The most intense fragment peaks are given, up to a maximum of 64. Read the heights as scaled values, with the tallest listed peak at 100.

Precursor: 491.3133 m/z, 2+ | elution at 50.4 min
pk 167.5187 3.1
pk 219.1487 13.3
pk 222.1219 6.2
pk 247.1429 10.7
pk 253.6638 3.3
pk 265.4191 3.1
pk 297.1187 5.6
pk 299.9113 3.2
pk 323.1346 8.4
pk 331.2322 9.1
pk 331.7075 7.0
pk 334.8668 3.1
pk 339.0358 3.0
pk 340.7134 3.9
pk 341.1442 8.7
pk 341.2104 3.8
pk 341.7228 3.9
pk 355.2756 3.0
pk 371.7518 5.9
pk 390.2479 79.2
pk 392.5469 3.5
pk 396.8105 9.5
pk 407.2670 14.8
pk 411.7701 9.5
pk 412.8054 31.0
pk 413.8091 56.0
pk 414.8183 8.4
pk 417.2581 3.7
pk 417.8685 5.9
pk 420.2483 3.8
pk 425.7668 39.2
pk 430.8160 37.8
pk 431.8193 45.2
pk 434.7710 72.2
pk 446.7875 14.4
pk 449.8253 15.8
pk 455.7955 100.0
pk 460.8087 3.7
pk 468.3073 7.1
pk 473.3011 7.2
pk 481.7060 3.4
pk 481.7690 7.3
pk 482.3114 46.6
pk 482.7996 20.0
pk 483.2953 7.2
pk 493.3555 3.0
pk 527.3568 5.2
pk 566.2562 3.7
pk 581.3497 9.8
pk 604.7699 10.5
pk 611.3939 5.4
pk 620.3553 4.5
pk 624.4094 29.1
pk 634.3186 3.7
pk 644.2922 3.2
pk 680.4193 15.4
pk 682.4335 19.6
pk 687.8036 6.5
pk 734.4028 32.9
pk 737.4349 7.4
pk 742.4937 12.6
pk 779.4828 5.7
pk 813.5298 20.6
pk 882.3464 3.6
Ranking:
* APAGRKVGLI [almost certain]
Calculated monoisotopic mass: 980.6131 Da
Precursor mass error: -1.1 ppm
Intensity explained: 32%
Bonds covered: 7 of 9
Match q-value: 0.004
Organism: Homo sapiens
Observed mass: 980.612 Da
Residues the ladder does not order: G4-K6
Fragment annotation:
742.49,y7
371.75,y7++
813.53,y8
407.27,y8++
455.80,y9++
581.35,b6
680.42,b7
340.71,b7++
737.43,b8
425.77,b9++
222.12,b3-H2O
331.71,b7-H2O++
482.31,precursor-H2O++
482.80,precursor-NH3++

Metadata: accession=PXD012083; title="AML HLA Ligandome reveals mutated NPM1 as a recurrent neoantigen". Organism(s): Homo sapiens. Recorded for this sample: material: peripheral blood mononuclear cells; clinical group: acute myeloid leukemia; extract: HLA-bound peptides (immunoprecipitation). The peptides were not produced by a protease digestion step. Fragmentation was carried out by CID.